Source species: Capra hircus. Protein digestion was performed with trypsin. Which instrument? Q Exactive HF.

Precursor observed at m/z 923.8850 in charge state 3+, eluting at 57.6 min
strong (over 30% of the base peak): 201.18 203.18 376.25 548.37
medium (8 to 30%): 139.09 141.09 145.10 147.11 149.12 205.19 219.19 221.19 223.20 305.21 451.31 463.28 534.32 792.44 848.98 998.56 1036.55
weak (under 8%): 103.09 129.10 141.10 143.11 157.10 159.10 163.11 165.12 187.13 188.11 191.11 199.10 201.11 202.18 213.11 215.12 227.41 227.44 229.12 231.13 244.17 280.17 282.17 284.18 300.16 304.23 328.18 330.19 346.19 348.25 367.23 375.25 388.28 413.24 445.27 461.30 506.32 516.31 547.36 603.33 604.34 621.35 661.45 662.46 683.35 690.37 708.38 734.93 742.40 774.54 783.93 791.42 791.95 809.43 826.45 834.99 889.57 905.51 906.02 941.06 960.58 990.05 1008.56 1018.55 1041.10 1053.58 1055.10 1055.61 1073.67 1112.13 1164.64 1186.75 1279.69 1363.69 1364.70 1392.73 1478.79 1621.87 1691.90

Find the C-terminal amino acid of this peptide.
It is lysine (K).

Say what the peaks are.
y(1) +K[+304.2054]: 451.31
y(2) +P: 548.37
y(3) +I: 661.45
y(4) +L: 774.54
y(5) +D: 889.57
y(6) +A: 960.58
y(7) +L: 1073.67
y(8) +I: 1186.75
b(1) +[+304.2054]-A: 376.25
b(2) +S: 463.28
b(3) +A: 534.32
b(4) +S: 621.35
b(5) +S: 708.38
b(6) +T: 809.43
b(8) +NL: 1036.55
b(9) 2+ +K[+304.2054]: 734.93
b(10) 2+ +D: 792.44
b(11) 2+ +I: 848.98
b(12) 2+ +L: 905.51
b(13) 2+ +A: 941.06
b(14) 2+ +D: 998.56
b(15) 2+ +L: 1055.10
b(2)-H2O: 445.27
b(3)-H2O: 516.31
b(4)-H2O: 603.33
b(5)-H2O: 690.37
b(6)-H2O: 791.42
b(8)-H2O: 1018.55
b(10)-NH3 2+: 783.93
b(14)-NH3 2+: 990.05
a(1): 348.25
a(3): 506.32
a(8): 1008.56
internal-LAD: 300.16
internal-DILA: 413.24
cleaved tag: 305.21
b(15) 2+ M+1: 1055.61

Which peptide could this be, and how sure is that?
[+304.2054]-ASASSTNLK[+304.2054]DILADLIPK[+304.2054], high

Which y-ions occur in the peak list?
y1, y2, y3, y4, y5, y6, y7 and y8.

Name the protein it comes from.
Citrate synthase (A0A8C2SIP0), residues 123 to 140 (shared; other genes: 5).

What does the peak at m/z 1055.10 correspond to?
The ion at m/z 1055.10 is b(15) 2+, corresponding to the first 15 residues (ASASSTNLKDILADL), charge 2+.